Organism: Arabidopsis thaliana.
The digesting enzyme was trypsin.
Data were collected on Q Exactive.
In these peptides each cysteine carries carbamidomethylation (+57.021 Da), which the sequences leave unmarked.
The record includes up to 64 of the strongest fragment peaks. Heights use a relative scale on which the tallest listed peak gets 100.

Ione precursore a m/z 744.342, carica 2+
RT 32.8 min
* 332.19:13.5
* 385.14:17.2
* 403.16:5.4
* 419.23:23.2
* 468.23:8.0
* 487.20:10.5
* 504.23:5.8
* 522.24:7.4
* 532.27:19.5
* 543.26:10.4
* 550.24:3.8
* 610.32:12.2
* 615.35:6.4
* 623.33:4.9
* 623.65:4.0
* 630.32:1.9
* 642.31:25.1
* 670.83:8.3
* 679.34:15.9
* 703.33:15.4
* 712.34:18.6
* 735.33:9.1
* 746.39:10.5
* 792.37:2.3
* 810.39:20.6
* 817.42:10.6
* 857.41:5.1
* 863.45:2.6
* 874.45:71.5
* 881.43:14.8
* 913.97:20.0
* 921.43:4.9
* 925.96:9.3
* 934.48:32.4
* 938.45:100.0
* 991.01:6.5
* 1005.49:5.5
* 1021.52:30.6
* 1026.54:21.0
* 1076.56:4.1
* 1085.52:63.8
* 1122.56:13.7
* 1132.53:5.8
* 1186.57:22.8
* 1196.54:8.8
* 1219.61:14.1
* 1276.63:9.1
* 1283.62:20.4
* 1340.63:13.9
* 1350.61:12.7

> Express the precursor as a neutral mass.
That works out to 1486.669 Da: (m/z − 1.00728) × 2.

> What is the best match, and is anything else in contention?
- M[Oxidation]GPTFGAMM[Oxidation]ISGQK (prob. 0.95)

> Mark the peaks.
332.19 = y(3), 419.23 = y(4), 522.24 = a(5), 543.26 = y(10)++, 550.24 = b(5), 615.35 = y(6)-CH4SO, 642.31 = y(12)++, 670.83 = y(13)++, 679.34 = y(6), 712.34 = parent-CH4SO++, 735.33 = parent-H2O++, 746.39 = y(7)-CH4SO, 792.37 = y(7)-H2O, 810.39 = y(7), 817.42 = y(8)-CH4SO, 874.45 = y(9)-CH4SO, 881.43 = y(8), 921.43 = y(9)-NH3, 938.45 = y(9), 1021.52 = y(10)-CH4SO, 1085.52 = y(10), 1122.56 = y(11)-CH4SO, 1186.57 = y(11), 1219.61 = y(12)-CH4SO, 1283.62 = y(12), 1340.63 = y(13)

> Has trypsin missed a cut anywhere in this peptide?
No missed cleavages.

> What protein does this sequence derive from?
Thiamine thiazole synthase, chloroplastic (THI1, Q38814), residues 296 to 309 (not unique: other genes encoding it, 1).

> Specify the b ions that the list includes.
b5.